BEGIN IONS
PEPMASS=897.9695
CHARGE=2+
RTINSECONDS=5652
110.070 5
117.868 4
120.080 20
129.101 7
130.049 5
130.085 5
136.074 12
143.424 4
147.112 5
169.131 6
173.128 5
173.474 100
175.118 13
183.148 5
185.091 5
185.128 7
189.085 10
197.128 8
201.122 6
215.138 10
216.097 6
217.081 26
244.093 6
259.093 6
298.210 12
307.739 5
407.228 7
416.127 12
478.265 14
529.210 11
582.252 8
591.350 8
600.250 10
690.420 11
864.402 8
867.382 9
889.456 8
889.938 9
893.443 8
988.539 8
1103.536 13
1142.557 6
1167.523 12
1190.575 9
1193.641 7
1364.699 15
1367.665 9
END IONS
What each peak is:
m/z 147.112: y1+ +K
m/z 407.228: y3+ +M[Oxidation]L
m/z 478.265: y4+ +A
m/z 591.350: y5+ +L
m/z 690.420: y6+ +V
m/z 1193.641: y10+
m/z 1364.699: y12+ +GN
m/z 217.081: b2+ +SE
m/z 129.101: y1-H2O+
m/z 130.085: y1-NH3+
m/z 189.085: a2+
m/z 889.456: prec-NH3++
m/z 120.080: imm(F)
Top candidate: SELTGNFENLVLAM[Oxidation]LK 99%
Modifications: oxidation on M14
Formula: C79H131N19O26S
Calculated monoisotopic mass: 1793.9233 Da
Precursor mass error: +0.6 ppm
Share of listed intensity explained: 29%
Order not shown by the fragments: S1-E2, L3-T4, G5-N6, F7-L10, M14-L15

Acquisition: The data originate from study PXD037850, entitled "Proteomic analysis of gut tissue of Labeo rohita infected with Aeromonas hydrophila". Material from Labeo rohita was analysed. Proteomic comparison of intestine tissue of Labeo rohita (rohu) infected with Aeromonas hydrophila versus PBS-injected controls, sampled 48 hours after challenge. Label-free discovery proteomics on four pooled samples per group, with targeted SRM validation. The sample: material: intestine tissue; treatment: vehicle (PBS injection); time: 48 hours post infection. Proteolysis was carried out with trypsin. Fragmentation by HCD; spectra measured on Orbitrap Fusion.